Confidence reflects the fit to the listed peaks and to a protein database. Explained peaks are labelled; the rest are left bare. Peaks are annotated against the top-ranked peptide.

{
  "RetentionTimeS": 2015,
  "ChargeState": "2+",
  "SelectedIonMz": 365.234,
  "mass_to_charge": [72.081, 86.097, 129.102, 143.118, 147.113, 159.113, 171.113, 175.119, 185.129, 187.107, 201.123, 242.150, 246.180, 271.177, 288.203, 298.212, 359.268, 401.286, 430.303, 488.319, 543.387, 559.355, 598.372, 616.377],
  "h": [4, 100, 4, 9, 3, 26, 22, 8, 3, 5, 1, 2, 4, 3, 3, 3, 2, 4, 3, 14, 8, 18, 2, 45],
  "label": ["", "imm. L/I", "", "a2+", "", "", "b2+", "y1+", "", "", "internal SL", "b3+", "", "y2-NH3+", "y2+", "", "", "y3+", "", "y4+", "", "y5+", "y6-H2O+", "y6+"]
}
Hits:
1. IGASLLR - 90%
Formula: C32H60N10O9 | Monoisotopic mass: 728.4545 Da | Explained intensity: 78% | Cleavages seen: 6 of 6 | Order not shown by the fragments: none

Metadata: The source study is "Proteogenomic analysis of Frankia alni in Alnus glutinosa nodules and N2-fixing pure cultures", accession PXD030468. Experimental condition: organism: Frankia alni; strain: ACN14a. The protein sample was treated with trypsin for digestion. Mass spectrometer: Q Exactive HF.